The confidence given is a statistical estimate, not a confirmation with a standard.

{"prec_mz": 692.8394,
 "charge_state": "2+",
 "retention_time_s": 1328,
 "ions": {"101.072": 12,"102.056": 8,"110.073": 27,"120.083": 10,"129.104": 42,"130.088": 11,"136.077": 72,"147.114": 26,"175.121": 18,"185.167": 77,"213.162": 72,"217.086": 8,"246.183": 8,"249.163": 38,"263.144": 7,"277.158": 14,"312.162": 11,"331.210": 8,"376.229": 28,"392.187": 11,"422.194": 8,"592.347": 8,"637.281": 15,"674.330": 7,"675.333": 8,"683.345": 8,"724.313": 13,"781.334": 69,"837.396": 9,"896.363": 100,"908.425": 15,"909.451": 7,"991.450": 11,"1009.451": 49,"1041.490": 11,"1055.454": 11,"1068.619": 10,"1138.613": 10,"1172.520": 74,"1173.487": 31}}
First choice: IVYLDGSSQSC(cam)R
ID confidence: secure, 99%
Mods: carbamidomethylation on C11
Mass error: +13.7 ppm
Matched intensity: 69%
Bonds covered: 7 of 11
Protein match: 5'-nucleotidase (NT5E, P21589)
Position in protein: 343-354
Precursor neutral mass: 1383.664 Da
Order not shown by the fragments: I1-V2, S8-C11
Peak annotations:
896.363	y8
185.167	a2
1172.520	y10
136.077	imm. Y
213.162	b2
781.334	y7
1009.451	y9
249.163	int. YL-CO
376.229	b3
175.121	y1
637.281	y5
277.158	int. YL
724.313	y6
101.072	imm. Q
392.187	int. YLD
991.450	y9-H2O
263.144	int. VY

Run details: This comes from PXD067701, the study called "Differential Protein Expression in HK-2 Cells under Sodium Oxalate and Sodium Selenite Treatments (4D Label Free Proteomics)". The specimen is from Homo sapiens. Conditions of this sample: strain: HK-2; material: cells. Proteins were subjected to digestion with trypsin. The instrument was Q Exactive, and the fragmentation method was HCD.